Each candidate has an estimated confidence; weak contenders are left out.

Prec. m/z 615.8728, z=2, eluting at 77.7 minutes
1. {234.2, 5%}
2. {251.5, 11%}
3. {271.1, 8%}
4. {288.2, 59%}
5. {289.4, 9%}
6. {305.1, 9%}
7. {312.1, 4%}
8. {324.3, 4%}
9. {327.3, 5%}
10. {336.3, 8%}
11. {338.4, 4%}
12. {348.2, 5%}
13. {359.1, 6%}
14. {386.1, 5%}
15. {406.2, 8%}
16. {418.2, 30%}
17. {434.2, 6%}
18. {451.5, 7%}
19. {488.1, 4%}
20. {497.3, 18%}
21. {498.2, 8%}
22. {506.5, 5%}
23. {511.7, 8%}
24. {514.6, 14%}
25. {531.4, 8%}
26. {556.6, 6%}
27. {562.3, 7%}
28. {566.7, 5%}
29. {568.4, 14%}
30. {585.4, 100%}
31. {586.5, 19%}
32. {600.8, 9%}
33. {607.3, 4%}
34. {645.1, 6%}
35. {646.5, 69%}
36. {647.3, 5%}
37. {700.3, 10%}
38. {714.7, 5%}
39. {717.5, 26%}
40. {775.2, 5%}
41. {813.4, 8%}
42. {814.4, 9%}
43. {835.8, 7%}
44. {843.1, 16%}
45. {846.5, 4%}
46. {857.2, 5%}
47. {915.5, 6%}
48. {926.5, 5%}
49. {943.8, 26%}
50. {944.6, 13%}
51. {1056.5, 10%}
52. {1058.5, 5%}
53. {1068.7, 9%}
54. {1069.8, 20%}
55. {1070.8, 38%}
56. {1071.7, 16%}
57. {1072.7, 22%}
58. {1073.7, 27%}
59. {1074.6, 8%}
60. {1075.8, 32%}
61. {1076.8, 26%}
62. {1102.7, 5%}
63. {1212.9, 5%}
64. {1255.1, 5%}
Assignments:
mz,ion
288.2,y2 +IR
514.6,y4 +PE
585.4,y5 +A
700.3,y6 +D
813.4,y7 +L
418.2,b1 +(+304.21)-I
531.4,b2 +L
646.5,b3 +D
717.5,b4 +A
814.4,b5 +P
943.8,b6 +E
1056.5,b7 +I
271.1,y2-17
497.3,y4-17
568.4,y5-17
915.5,a6
586.5,y5 isotope
944.6,b6 isotope
Peptide call: (+304.21)-ILDAPEIR (99%)
Mods: a TMTpro tag on the N-terminus; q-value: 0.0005; Precursor neutral mass: 1229.731 Da

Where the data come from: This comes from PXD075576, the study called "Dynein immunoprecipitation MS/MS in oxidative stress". Sample: Homo sapiens. Enzyme: trypsin. The instrument in this experiment was Orbitrap Eclipse; ions were fragmented by HCD. Expect fragment mass errors of up to 0.5 m/z.